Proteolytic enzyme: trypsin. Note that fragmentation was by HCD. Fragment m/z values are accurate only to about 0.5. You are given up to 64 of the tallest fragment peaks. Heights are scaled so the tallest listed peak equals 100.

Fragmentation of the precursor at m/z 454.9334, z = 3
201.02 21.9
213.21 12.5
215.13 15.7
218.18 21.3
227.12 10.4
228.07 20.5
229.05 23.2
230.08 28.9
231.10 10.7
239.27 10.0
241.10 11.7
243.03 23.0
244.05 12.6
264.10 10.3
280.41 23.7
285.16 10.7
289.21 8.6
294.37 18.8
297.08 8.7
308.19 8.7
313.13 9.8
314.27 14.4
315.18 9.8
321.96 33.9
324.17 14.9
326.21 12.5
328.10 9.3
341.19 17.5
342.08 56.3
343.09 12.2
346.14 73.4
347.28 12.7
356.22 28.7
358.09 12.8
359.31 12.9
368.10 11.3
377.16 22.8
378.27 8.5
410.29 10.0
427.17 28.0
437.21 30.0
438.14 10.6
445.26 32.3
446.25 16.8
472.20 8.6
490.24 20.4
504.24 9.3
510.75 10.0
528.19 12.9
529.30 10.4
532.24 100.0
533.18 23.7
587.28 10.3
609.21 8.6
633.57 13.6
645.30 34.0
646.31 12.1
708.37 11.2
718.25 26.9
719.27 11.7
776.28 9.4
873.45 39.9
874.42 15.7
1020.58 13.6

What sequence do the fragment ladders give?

Neutral mass 1361.778 Da (precursor m/z 454.9334, 3+).

y ladder, read from the C-terminal end, beginning with water plus a proton (19.018):
y2 218.18: +199.16 = a gap that fits A + K/Q (order open)
y3 289.21: +71.03 = A
y4 346.14: +56.93 = G
y5 445.26: +99.12 = V
y6 532.24: +86.98 = S
y7 645.30: +113.06 = L/I
y9 873.45: +228.15 = a gap that fits D + L/I, or E + V, or M + P, or N + N (order open)
y10 1020.58: +147.13 = F
Difference between MH+ and the last y ion: 342.21 = a gap that fits R + W (order open)

b-ion series, N-terminus onward, starting at 1.007 (a proton):
b2 215.13: +214.12 = a gap that fits D + V, or L/I + T (order open)
b4 490.24: +275.11 = a gap that fits C(+57.02) + D, or F + K/Q, or K/Q + M(+15.99) (order open)
b5 587.28: +97.04 = P
b6 718.25: +130.97 = M

b 215.13 plus y 1020.58 differs from the neutral mass plus two protons by 128.08 = K/Q

Combined: <gap 214.12>(K/Q)FPMLSVGA<gap 199.16>. These steps give only the mass of each gap. L stands for leucine or isoleucine, which have the same mass.

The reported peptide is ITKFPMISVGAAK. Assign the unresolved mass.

214.12 = IT (calculated 214.132)
199.16 = AK (calculated 199.132)
Its calculated mass is 1361.774 Da, and the precursor gives 1361.778.

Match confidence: secure
Ion assignments:
m/z 215.13: b2
m/z 218.18: y2
m/z 289.21: y3
m/z 294.37: b5^2
m/z 328.10: y4-H2O
m/z 346.14: y4
m/z 427.17: y5-H2O
m/z 437.21: y9^2
m/z 445.26: y5
m/z 472.20: b4-H2O
m/z 490.24: b4
m/z 510.75: y10^2
m/z 532.24: y6
m/z 533.18: y6 13C
m/z 587.28: b5
m/z 645.30: y7
m/z 646.31: y7 13C
m/z 718.25: b6
m/z 719.27: b6 13C
m/z 873.45: y9
m/z 874.42: y9 13C
m/z 1020.58: y10